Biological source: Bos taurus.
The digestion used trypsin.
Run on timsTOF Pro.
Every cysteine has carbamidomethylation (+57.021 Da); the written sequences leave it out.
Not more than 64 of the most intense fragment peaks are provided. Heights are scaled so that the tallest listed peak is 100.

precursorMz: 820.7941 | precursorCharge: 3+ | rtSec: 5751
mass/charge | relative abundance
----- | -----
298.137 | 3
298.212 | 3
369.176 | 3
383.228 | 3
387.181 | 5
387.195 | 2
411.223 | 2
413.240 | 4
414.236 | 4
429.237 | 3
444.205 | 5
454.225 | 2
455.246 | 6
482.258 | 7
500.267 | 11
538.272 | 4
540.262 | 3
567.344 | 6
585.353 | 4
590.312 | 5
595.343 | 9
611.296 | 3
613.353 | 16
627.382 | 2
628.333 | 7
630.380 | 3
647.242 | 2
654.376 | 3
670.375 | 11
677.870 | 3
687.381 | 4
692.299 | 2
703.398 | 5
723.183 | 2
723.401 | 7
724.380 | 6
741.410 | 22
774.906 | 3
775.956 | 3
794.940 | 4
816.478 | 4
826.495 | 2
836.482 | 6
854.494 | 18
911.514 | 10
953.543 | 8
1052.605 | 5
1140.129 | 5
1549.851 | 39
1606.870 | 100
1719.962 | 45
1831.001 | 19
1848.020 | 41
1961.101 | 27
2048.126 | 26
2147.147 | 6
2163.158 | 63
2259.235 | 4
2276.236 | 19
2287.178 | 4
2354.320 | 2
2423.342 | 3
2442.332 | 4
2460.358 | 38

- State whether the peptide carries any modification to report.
  No.

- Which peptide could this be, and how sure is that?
  ALLDSLQLGPDALTVHLINEVTK
Certainty: very strong, 99%

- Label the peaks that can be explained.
  590.312 is y5; 703.398 is y6 +I; 816.478 is y7 +L; 953.543 is y8 +H; 1052.605 is y9 +V; 1549.851 is y14; 1606.870 is y15 +G; 1719.962 is y16 +L; 1848.020 is y17 +Q; 1961.101 is y18 +L; 2048.126 is y19 +S; 2163.158 is y20 +D; 2276.236 is y21 +L; 298.212 is b3 +ALL; 413.240 is b4 +D; 500.267 is b5 +S; 613.353 is b6 +L; 741.410 is b7 +Q; 854.494 is b8 +L; 911.514 is b9 +G; 794.940 is y15-H2O++; 1831.001 is y17-NH3; 2259.235 is y21-NH3; 482.258 is b5-H2O; 595.343 is b6-H2O; 723.401 is b7-H2O; 724.380 is b7-NH3; 836.482 is b8-H2O; 826.495 is a8; 2460.358 is precursor; 444.205 is DSLQ internal

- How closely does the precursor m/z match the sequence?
  The calculated m/z is 820.7951, so the error is -1.2 ppm.

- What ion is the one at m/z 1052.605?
  The peak at m/z 1052.605 is the ion y9, which here means the last 9 residues (VHLINEVTK), charge 1+.